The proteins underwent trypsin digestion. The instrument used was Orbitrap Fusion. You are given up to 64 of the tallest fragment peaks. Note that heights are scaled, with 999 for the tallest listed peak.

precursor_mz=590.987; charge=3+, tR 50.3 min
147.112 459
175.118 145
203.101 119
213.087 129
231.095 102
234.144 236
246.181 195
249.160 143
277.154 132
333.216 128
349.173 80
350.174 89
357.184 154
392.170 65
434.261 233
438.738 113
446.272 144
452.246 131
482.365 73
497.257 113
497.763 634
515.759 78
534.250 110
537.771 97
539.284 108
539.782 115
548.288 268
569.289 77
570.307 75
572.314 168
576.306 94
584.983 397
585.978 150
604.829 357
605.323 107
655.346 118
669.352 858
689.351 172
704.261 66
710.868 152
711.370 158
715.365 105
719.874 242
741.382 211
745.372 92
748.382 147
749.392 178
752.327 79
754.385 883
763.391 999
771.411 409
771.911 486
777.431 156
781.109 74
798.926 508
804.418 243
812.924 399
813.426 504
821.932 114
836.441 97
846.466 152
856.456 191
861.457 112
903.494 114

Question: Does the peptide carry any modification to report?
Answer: None to report.

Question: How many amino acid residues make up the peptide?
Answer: 15 amino acid residues.

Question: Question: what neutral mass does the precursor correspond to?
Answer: The value is 1769.939 Da, the product of (m/z − 1.00728) and 3.

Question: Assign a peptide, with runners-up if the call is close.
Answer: RRPQVNQDTLETSVK 0.99

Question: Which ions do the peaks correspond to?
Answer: 147.11 -> y1+ | 246.18 -> y2+ | 333.22 -> y3+ | 434.26 -> y4+ | 777.43 -> y7+ | 497.76 -> b8++ | 548.29 -> b9++ | 604.83 -> b10++ | 669.35 -> b11++ | 719.87 -> b12++ | 763.39 -> b13++ | 812.92 -> b14++ | 798.93 -> y14-H2O++ | 539.28 -> b9-H2O++ | 710.87 -> b12-H2O++ | 754.39 -> b13-H2O++ | 804.42 -> b14-NH3++ | 584.98 -> p-H2O+++ | 539.78 -> b9-H2O++ iso1 | 711.37 -> b12-H2O++ iso1 | 813.43 -> b14++ iso1

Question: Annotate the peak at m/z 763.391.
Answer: Peak at m/z 763.391, assigned b13++: the first 13 residues (RRPQVNQDTLETS), charge 2+.

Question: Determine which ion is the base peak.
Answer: It is b13++ at m/z 763.391: the first 13 residues (RRPQVNQDTLETS), charge 2+.